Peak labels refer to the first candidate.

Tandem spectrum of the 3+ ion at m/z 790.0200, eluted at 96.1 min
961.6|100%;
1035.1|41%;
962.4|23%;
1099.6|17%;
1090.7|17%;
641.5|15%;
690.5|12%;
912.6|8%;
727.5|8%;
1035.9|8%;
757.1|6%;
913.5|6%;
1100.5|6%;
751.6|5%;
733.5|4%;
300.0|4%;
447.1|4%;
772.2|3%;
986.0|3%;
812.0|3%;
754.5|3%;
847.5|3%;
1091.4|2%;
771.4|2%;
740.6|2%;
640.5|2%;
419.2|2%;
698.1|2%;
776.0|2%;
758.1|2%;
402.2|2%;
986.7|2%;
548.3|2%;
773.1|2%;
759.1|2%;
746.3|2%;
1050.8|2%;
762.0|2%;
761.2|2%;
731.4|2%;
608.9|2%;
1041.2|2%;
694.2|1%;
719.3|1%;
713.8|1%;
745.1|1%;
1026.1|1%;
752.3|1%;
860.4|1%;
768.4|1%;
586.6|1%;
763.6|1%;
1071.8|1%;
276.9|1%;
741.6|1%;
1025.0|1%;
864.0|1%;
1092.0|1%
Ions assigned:
640.5	y10++
698.1	y11++ +D
754.5	y12++ +L
812.0	y13++ +D
847.5	y14++ +A
961.6	y16++ +PM
641.5	y16+++
1035.1	y17++ +F
690.5	y17+++
1099.6	y18++ +E
300.0	b3 +GIE
447.1	b4 +F
912.6	y16-H3PO4++
986.0	y17-H3PO4++
1090.7	y18-H2O++
419.2	a4
Plausible peptides:
  GIEFPMADLDALS(ph)PIHT(ph)PQR (confidence 99%)
Formula: C98H156N26O36P2S
Calculated monoisotopic mass: 2367.0372 Da
Intensity explained: 66%
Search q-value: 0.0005
Protein: TOM1-like protein 2 (Tom1l2, Q5SRX1)
Position in protein: 148-167
Protein's organism: Mus musculus
Order taken from the database: G1-I2, P5-M6, A11-R20

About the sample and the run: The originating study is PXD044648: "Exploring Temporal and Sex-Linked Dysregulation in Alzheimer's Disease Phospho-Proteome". The origin of the sample is Mus musculus. Sample details: material: hippocampus; time: 9 months of age; extract: TiO2-enriched phosphopeptides. Digestion was done with trypsin. MS2 spectra: CID, acquired on LTQ Orbitrap Elite. Fragments were measured at unit resolution, so match them within 0.5 m/z.